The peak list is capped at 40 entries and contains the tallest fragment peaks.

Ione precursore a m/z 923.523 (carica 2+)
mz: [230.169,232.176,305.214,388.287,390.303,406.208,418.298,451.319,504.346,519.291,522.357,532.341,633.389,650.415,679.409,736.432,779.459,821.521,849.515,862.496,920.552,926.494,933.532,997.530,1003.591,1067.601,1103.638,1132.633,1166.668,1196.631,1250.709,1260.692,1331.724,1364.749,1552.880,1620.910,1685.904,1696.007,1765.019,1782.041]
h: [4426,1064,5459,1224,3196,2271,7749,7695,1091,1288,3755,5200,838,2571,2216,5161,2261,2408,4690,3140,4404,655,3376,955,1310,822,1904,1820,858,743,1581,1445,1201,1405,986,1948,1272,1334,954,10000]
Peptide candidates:
#1 [TMTpro]-LNFGLAM[Oxidation]EQAK[TMTpro] (99%)
Modified residues: a TMTpro tag on the N-terminus, oxidation on M7 and a TMTpro tag on K11
Formula: C70[13C]14H138N16[15N]4O23S
Theoretical neutral mass: 1845.0316 Da
Intensity explained: 73%
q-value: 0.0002
Protein's organism: Mus musculus
Peak annotations: y1+ = 451.32, y2+ = 522.36, y3+ = 650.42, y4+ = 779.46, y5+ = 926.49, y6+ = 997.53, b1+ = 418.30, b2+ = 532.34, b3+ = 679.41, b4+ = 736.43, b5+ = 849.52, b6+ = 920.55, b8+ = 1196.63, y3-NH3+ = 633.39, y5-CH4SO+ = 862.50, y6-CH4SO+ = 933.53, y8-CH4SO+ = 1103.64, y9-CH4SO+ = 1250.71, y10-CH4SO+ = 1364.75, b7-CH4SO+ = 1003.59, b8-CH4SO+ = 1132.63, b9-CH4SO+ = 1260.69, b10-CH4SO+ = 1331.72, a1+ = 390.30, a2+ = 504.35, a5+ = 821.52, tag ion = 305.21

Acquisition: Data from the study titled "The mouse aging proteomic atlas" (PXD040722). Sample species: Mus musculus. Conditions of this sample: strain: C57BL/6J; genotype: wild type; mixed in run: ages 6, 15, 24 and 30 months. Enzyme used for proteolysis: trypsin. The data come from Orbitrap Fusion Lumos.